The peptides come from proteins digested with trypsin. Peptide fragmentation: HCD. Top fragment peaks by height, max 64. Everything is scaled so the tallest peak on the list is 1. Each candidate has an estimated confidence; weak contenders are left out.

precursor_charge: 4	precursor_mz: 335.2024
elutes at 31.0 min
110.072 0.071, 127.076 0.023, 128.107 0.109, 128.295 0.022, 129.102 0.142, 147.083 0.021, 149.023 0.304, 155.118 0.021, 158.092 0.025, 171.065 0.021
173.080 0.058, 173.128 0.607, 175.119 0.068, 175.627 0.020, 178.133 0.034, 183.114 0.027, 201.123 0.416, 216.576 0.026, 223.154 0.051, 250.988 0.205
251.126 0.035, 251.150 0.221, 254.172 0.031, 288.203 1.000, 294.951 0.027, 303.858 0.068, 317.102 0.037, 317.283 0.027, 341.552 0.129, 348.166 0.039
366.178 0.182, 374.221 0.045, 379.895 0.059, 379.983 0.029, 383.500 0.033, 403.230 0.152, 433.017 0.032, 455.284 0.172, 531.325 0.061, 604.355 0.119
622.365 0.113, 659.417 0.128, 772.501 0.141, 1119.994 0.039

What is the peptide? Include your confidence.
SIDIHLKKDIR
P(correct): 0.99
Not ruled out: none

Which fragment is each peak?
{"175.119": "y1", "288.203": "y2", "403.230": "y3", "531.325": "y4", "659.417": "y5", "772.501": "y6", "455.284": "y7²⁺", "303.858": "y7³⁺", "341.552": "y8³⁺", "379.895": "y9³⁺", "201.123": "b2", "158.092": "y1-NH3", "183.114": "b2-H2O", "173.128": "a2", "223.154": "int IH-CO", "251.150": "int IH", "366.178": "int DIH", "110.072": "immonium H"}

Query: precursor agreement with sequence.
The expected m/z is 335.2029, making the error -1.6 ppm.